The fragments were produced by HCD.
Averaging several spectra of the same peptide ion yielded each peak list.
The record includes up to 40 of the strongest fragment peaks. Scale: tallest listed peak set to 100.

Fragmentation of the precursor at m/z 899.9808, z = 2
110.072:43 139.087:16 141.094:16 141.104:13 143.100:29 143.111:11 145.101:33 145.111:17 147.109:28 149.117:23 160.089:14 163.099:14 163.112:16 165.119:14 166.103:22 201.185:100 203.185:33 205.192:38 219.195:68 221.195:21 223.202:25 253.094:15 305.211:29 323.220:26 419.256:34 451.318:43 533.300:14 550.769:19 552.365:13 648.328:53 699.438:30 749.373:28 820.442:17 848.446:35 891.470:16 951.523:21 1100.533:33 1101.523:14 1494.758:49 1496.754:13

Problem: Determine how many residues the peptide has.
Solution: The peptide has 10 residues.

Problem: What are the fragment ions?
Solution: y1 = 451.318, y2 = 552.365, y3 = 699.438, y5 = 951.523, b1 = 419.256, b2 = 533.300, b3 = 648.328, b4 = 749.373, b5 = 848.446, b7 = 1100.533, b7 2+ = 550.769, a5 = 820.442, prec-NH3 2+ = 891.470, immonium H = 110.072, intact tag = 305.211, b7 isotope = 1101.523

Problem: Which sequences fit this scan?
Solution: [iTRAQ8plex]-NNDTVHDFTK[iTRAQ8plex]
Probability: 0.99

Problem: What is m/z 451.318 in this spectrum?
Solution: m/z 451.318 corresponds to y1, i.e. the last residue (K), charge 1+.

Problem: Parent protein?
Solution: Cytosol non-specific dipeptidase (pepD, P15288), residues 84 to 93.

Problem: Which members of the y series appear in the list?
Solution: y1, y2, y3 and y5.